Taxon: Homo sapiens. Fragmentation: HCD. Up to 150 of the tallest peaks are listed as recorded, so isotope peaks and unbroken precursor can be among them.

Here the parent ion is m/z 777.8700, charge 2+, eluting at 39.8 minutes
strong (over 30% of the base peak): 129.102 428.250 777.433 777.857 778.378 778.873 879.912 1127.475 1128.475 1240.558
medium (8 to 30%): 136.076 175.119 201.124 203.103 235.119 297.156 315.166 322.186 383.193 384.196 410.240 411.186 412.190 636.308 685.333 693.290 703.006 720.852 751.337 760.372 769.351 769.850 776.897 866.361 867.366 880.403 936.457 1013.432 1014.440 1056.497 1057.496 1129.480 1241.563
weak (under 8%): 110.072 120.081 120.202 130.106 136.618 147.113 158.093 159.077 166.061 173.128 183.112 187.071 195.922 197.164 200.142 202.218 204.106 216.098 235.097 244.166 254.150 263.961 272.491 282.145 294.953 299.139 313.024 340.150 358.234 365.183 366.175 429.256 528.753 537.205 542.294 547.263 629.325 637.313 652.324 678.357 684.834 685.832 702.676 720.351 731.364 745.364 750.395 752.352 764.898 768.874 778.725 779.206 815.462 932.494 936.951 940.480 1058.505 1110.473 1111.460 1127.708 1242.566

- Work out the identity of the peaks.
  y1 +R = 175.119; y2 +F = 322.186; y5 +NAE = 636.308; y6 +D = 751.337; y7 +D = 866.361; y8 +F = 1013.432; y9 +N = 1127.475; y10 +I = 1240.558; y11++ +K = 684.834; y12++ +A = 720.351; b2 +DA = 187.071; b3 +K = 315.166; b4 +I = 428.250; b5 +N = 542.294; y1-NH3 = 158.093; b3-H2O = 297.156; b4-H2O = 410.240; a2 = 159.077; precursor-NH3++ = 769.351; precursor++ = 777.857; imm(F) = 120.081; b4 iso1 = 429.256; y5 iso1 = 637.313; precursor-NH3++ iso1 = 769.850; y7 iso1 = 867.366; y8 iso1 = 1014.440; y9 iso1 = 1128.475; y9 iso2 = 1129.480; y10 iso1 = 1241.563; y10 iso2 = 1242.566

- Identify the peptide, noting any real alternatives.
  DAKINFDDNAEFR
Conf.: good

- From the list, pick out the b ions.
  b2, b3, b4 and b5.

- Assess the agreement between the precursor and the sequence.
  Calc. m/z 777.8628, error +9.3 ppm.

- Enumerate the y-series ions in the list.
  y1, y2, y5, y6, y7, y8, y9, y10, y11 and y12.